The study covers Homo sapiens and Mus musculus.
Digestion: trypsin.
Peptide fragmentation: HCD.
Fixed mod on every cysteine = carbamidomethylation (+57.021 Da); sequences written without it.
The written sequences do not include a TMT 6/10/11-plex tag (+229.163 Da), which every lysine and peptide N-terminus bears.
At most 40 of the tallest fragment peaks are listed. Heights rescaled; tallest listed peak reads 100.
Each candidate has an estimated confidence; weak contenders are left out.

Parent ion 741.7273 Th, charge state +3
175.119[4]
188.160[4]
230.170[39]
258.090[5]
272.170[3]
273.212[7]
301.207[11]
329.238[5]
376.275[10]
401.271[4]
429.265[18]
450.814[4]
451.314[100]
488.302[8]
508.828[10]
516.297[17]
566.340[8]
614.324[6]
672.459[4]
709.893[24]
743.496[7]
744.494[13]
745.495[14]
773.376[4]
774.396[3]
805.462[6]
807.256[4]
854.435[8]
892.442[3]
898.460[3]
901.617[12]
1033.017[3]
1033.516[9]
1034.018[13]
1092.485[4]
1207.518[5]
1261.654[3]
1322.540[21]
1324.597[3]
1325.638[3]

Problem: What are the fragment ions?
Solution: 230.170 [intact tag] | 258.090 [PC internal] | 273.212 [a1+] | 301.207 [b1+] | 376.275 [y1+] | 401.271 [a2+] | 429.265 [b2+] | 451.314 [y4++] | 488.302 [a3+] | 508.828 [y5++] | 516.297 [b3+] | 566.340 [y6++] | 773.376 [b5+] | 854.435 [y11++] | 901.617 [y4+] | 1092.485 [b8+] | 1207.518 [b9+] | 1322.540 [b10+]

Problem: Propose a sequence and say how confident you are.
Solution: AQSPCFGDDDPAKK 0.99

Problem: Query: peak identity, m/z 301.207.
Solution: For m/z 301.207, the assignment is b1+: the first residue (A), charge 1+.

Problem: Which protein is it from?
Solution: Secernin-1 (Scrn1, Q9CZC8, Mus musculus), residues 320 to 333.

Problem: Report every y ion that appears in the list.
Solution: y1, y4, y5, y6 and y11.